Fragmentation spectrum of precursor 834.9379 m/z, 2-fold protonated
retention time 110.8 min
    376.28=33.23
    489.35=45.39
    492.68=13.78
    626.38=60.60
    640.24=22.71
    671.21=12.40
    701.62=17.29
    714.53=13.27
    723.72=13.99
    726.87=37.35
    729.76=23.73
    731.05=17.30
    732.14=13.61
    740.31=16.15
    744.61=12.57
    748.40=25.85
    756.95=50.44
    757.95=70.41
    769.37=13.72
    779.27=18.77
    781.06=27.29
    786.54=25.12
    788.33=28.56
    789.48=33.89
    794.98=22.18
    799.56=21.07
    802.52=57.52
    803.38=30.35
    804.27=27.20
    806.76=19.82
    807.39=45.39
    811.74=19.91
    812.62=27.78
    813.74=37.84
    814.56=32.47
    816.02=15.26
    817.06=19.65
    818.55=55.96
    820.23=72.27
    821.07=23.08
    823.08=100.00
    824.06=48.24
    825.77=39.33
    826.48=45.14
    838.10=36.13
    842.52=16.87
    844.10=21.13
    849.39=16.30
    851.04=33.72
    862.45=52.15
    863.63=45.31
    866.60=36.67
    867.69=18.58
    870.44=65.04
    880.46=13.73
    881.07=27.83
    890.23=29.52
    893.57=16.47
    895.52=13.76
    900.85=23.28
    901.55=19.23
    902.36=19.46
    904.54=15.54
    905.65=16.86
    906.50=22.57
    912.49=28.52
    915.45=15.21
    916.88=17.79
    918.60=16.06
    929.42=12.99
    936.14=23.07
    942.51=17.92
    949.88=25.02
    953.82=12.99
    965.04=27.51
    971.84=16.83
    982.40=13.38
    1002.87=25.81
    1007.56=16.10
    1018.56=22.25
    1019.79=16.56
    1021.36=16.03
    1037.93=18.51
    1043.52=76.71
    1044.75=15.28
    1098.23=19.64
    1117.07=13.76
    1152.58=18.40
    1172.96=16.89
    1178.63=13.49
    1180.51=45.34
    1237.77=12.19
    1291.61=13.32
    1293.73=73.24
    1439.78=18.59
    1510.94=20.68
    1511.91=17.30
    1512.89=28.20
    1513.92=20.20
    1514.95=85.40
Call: (tmt)-GGFC(cam)NFMHLK(tmt) (near certain)
Modifications: a TMT 6/10/11-plex tag on the N-terminus, carbamidomethylation on C4 and a TMT 6/10/11-plex tag on K10
Molecular formula: C70[13C]8H119N17[15N]2O17S2
Monoisotopic mass: 1667.8682 Da
Cleavages seen: 7 of 9
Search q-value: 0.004
From protein: Splicing factor U2AF 35 kDa subunit (U2AF1, Q01081)
Residues: 166-175
Taxon: Homo sapiens
Precursor neutral mass: 1667.861 Da
Order taken from the database: G1-F3
Fragment assignments: 376.28 is y1, 489.35 is y2, 626.38 is y3, 904.54 is y5, 1018.56 is y6, 1178.63 is y7, 912.49 is b6, 1043.52 is b7, 1180.51 is b8, 1293.73 is b9, 1152.58 is a8, 825.77 is p-H2O 2+

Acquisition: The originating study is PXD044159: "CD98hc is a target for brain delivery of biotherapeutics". The sample material stems from Homo sapiens. The protease used was trypsin. Mass spectrometer: Orbitrap Fusion. Fragmentation method: CID. Fragment masses are of low resolution, good to about 0.5 m/z.